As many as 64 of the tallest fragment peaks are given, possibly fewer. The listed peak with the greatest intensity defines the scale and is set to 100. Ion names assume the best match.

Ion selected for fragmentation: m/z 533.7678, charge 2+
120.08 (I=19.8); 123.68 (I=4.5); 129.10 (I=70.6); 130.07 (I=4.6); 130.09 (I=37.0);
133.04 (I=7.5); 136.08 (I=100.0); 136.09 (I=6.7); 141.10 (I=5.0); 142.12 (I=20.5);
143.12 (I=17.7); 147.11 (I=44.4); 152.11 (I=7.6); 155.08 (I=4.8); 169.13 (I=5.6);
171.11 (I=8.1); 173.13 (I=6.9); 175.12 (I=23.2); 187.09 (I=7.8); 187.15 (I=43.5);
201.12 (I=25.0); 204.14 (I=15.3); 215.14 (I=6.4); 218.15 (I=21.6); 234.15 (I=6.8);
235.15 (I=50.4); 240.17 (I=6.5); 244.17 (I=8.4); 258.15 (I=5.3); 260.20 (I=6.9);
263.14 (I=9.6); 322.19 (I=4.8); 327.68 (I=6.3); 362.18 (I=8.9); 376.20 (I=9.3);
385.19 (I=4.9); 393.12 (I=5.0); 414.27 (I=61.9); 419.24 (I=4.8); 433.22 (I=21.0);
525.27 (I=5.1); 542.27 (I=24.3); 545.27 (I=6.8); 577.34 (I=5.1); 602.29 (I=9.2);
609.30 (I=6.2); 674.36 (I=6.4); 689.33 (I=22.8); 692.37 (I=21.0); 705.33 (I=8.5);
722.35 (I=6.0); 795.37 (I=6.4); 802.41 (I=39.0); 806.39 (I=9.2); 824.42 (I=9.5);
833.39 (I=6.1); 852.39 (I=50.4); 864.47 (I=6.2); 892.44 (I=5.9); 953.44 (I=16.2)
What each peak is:
- y1-18, 129.10
- y1-17, 130.09
- immonium C(cam), 133.04
- immonium Y, 136.08
- y1, 147.11
- a2, 187.15
- b2, 215.14
- y2, 260.20
- y4, 414.27
- y5, 577.34
- y6-18, 674.36
- y6, 692.37
- y7, 852.39
- y8, 953.44
Sequences that fit:
1. LTC[Carbamidomethyl]S[Formyl]YPGIK - 90%
Modifications: carbamidomethylation on C3 and formylation on S4
Elemental formula: C47H75N11O15S
Calculated monoisotopic mass: 1065.5165 Da
Intensity explained: 47%
Backbone bonds with an ion: 7 of 8
Protein's organism: Arabidopsis thaliana
Precursor neutral mass: 1065.521 Da

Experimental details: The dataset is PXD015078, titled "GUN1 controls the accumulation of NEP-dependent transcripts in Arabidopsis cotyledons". Derived from Arabidopsis thaliana. Recorded for this sample: strain: Col-0; genotype: wild type; material: seedlings (cotyledons); treatment: none (no lincomycin); time: 6 days after sowing; extract: soluble protein fraction. Digestion: trypsin. Which instrument? Q Exactive.